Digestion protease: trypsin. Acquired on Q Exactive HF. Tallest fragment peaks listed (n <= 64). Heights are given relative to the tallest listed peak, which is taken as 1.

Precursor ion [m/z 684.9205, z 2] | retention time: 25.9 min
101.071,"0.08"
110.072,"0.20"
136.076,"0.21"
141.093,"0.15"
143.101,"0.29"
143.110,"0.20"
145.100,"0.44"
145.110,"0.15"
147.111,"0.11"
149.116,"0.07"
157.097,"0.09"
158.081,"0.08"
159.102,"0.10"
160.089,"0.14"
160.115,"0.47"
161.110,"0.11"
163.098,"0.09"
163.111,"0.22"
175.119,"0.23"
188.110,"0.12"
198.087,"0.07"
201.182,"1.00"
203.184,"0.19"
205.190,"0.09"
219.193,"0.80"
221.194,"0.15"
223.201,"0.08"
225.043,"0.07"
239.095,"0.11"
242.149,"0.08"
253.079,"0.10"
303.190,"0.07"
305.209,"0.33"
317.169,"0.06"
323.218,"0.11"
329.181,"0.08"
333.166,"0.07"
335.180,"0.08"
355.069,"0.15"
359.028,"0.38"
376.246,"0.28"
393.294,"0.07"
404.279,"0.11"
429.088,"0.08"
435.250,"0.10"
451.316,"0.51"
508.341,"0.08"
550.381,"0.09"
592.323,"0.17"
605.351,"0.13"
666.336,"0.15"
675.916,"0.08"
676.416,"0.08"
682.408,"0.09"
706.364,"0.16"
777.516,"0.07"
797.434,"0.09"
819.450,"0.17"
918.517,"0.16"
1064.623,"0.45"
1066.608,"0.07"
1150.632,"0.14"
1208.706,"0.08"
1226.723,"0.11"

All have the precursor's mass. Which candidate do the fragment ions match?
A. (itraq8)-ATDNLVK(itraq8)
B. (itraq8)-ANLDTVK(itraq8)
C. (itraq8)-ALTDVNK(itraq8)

Option A: (itraq8)-ATDNLVK(itraq8). The b and y ion matches total 8 for A, 5 for B and 3 for C.

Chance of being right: 98%
Assignments: tag ion 305.209; b1 376.246; y1 451.316; y2 550.381; b3 592.323; precursor-H2O^2+ 675.916; precursor-H2O^2+ 13C 676.416; b4 706.364; y4 777.516; b5 819.450; b6 918.517